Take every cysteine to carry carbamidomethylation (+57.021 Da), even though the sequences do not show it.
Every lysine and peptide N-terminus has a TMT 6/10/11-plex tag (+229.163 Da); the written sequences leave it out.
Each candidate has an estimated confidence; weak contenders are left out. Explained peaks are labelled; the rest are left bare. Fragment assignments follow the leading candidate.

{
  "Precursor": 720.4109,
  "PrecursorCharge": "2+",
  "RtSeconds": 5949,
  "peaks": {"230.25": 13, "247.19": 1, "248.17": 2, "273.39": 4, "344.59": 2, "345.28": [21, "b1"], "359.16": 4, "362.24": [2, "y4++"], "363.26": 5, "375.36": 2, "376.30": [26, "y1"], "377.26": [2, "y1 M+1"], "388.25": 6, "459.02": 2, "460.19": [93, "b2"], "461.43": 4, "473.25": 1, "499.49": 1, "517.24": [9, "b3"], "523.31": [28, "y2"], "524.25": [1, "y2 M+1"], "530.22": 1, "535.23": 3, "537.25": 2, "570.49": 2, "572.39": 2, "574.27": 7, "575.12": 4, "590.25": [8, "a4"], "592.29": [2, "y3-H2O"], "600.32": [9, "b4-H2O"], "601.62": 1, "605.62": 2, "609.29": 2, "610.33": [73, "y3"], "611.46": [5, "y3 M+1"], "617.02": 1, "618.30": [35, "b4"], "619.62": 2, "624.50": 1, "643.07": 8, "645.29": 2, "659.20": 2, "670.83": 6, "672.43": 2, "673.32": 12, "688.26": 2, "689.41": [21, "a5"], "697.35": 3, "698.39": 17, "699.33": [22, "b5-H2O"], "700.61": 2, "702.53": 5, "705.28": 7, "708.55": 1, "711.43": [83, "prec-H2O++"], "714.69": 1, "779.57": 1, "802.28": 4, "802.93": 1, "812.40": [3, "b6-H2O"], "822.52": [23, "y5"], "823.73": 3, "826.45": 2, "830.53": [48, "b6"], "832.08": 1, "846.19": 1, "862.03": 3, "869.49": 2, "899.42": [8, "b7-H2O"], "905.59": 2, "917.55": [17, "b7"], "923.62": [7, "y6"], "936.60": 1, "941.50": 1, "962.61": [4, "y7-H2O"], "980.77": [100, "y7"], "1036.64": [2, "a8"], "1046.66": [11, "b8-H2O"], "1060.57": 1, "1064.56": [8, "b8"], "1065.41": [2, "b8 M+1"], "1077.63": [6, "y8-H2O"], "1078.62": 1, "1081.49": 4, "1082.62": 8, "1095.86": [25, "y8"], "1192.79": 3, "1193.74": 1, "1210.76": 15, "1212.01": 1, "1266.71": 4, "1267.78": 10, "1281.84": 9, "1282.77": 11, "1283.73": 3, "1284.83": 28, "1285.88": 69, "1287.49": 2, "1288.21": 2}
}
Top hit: DDGTVISFK (confidence 99%)
Modified residues: only the fixed ones | Chemical formula: C59[13C]8H108N12[15N]2O20 | Explained intensity: 67% | Bonds covered: 8 of 8 | Protein match: Nascent polypeptide-associated complex subunit beta (PAPYR_10044, A0ABQ8U6W8) | Residues: 68-76 | Species: Paratrimastix pyriformis | Neutral mass: 1438.807 Da

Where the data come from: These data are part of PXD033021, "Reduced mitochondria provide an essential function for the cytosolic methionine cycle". The origin of the sample is Paratrimastix pyriformis. The sample: material: cells; tmt channels: differential centrifugation subcellular fractions (LOPIT). The enzyme used for digestion was trypsin. Mass spectrometer: Orbitrap Fusion. Fragmentation method: CID. Fragment tolerance: 0.5 m/z.